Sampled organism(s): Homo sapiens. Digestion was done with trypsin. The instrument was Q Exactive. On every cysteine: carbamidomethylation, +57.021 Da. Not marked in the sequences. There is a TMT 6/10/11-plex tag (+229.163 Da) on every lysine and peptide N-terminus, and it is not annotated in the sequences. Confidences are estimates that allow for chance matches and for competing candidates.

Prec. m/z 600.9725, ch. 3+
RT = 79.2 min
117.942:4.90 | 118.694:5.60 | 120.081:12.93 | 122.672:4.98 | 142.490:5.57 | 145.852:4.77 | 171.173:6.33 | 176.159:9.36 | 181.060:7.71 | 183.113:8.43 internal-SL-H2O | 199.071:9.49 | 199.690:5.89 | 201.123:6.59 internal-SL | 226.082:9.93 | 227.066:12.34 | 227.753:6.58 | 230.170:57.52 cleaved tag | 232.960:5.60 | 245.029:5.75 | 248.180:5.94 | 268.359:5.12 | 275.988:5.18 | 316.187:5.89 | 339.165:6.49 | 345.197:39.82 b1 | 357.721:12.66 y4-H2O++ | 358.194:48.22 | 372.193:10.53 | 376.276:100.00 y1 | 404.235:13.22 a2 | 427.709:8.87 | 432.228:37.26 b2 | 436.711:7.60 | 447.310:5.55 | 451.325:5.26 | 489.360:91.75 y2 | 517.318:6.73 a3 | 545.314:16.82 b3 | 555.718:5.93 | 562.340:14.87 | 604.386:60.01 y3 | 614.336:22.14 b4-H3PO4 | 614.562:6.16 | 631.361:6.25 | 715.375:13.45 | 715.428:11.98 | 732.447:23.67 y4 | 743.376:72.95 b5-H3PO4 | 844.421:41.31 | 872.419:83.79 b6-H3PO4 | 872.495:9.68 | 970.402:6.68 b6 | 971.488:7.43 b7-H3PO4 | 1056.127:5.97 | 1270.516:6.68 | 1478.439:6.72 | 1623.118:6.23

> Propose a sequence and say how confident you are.
DSLS(+79.97)EEVQDLK (0.99)

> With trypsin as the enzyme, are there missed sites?
Count: 0.

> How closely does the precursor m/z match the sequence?
With a calculated m/z of 600.9726, the error comes to -0.2 ppm.

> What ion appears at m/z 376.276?
The signal at m/z 376.276 is annotated y1: the last residue (K), charge 1+.